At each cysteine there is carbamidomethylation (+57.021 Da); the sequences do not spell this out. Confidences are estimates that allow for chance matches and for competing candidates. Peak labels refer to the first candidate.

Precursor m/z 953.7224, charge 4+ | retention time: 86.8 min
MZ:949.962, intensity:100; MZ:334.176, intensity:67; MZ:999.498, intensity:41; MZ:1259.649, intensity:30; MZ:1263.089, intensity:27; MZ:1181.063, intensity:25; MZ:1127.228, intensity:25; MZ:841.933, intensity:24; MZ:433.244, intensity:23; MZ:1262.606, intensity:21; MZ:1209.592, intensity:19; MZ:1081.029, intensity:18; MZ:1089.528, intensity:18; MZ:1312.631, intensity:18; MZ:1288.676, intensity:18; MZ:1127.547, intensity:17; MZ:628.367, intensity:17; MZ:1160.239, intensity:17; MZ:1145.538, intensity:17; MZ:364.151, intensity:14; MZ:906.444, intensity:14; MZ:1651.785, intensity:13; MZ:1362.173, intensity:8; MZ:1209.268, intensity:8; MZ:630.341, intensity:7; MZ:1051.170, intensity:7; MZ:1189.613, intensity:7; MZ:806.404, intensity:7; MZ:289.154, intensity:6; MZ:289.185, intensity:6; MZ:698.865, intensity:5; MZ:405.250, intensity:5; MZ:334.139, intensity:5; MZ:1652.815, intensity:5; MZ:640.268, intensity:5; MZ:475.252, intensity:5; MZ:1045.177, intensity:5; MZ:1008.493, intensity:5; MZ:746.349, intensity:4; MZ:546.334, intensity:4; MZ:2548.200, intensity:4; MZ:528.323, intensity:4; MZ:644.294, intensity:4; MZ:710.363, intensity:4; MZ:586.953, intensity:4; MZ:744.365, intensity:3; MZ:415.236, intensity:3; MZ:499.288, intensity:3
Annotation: y3 = 289.185 | b3 = 334.176 | internal YAE = 364.151 | a4 = 405.250 | b4-H2O = 415.236 | b4 = 433.244 | internal FVLD = 475.252 | b5-H2O = 528.323 | b5 = 546.334 | y6 = 628.367 | y11++ = 630.341 | y12++ = 698.865 | y14++ = 806.404 | y15++ = 841.933 | y16++ = 906.444 | y17++ = 949.962 | y18++ = 999.498 | y28+++ = 1051.170 | y19++ = 1081.029 | y29+++ = 1089.528 | y30+++ = 1127.228 | y20++ = 1145.538 | y31+++ = 1160.239 | y21++ = 1181.063 | b11 = 1189.613 | y32+++ = 1209.268 | y11 = 1259.649 | y22++ = 1262.606 | b12 = 1288.676
Proposed peptide: SVFVLDEN[Deamidated]GKVVYAEYVSEATNHPNYEKPIEAAK
P(correct): 0.80
Measured neutral mass: 3810.860 Da

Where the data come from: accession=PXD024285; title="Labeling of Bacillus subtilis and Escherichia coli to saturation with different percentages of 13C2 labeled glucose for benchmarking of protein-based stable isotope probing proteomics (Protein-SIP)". The study covers Escherichia coli and Bacillus subtilis subsp. subtilis 6051-HGW. The sample: strain: ATCC 6051; material: cells; medium: Bacillus minimal medium with glucose; treatment: glucose-2-13C labeling; dose: 0% 13C2 glucose (natural abundance). Cleavage enzyme: trypsin. MS instrument: Q Exactive Plus | fragmentation: HCD.